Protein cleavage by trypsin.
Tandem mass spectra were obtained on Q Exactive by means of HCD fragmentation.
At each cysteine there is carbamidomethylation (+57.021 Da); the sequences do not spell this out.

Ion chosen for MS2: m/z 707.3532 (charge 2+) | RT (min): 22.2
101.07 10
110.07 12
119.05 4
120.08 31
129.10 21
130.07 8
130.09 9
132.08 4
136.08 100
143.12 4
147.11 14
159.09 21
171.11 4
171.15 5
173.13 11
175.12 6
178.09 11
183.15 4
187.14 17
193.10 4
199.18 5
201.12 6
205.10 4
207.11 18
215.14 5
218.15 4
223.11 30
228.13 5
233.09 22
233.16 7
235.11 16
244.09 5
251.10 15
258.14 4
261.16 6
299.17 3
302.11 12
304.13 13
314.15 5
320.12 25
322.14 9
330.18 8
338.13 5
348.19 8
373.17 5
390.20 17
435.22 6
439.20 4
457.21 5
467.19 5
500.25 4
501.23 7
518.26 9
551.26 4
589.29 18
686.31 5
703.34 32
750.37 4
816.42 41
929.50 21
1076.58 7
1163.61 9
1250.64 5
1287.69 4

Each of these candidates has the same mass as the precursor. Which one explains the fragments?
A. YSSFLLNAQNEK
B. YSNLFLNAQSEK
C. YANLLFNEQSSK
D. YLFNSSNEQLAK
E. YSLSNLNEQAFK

A. The counts of b and y ions that match are 12 for A, 4 for B, 3 for C, 3 for D and 4 for E.

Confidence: 0.99
Fragment assignments: 147.11 is y(1) +K, 390.20 is y(3) +NE, 518.26 is y(4) +Q, 589.29 is y(5) +A, 703.34 is y(6) +N, 816.42 is y(7) +L, 929.50 is y(8) +L, 1076.58 is y(9) +F, 1163.61 is y(10) +S, 1250.64 is y(11) +S, 251.10 is b(2) +YS, 338.13 is b(3) +S, 129.10 is y(1)-18, 130.09 is y(1)-17, 258.14 is y(2)-18, 373.17 is y(3)-17, 500.25 is y(4)-18, 501.23 is y(4)-17, 686.31 is y(6)-17, 233.09 is b(2)-18, 320.12 is b(3)-18, 467.19 is b(4)-18, 223.11 is a(2), 207.11 is internal SF-28, 228.13 is internal LN, 233.16 is internal FL-28, 235.11 is internal SF, 244.09 is internal NE, 261.16 is internal FL, 299.17 is internal LNA, 304.13 is internal SSF-18, 314.15 is internal NAQ, 322.14 is internal SSF, 330.18 is internal SFL-18, 348.19 is internal SFL, 435.22 is internal SSFL, 101.07 is imm. Q, 120.08 is imm. F, 136.08 is imm. Y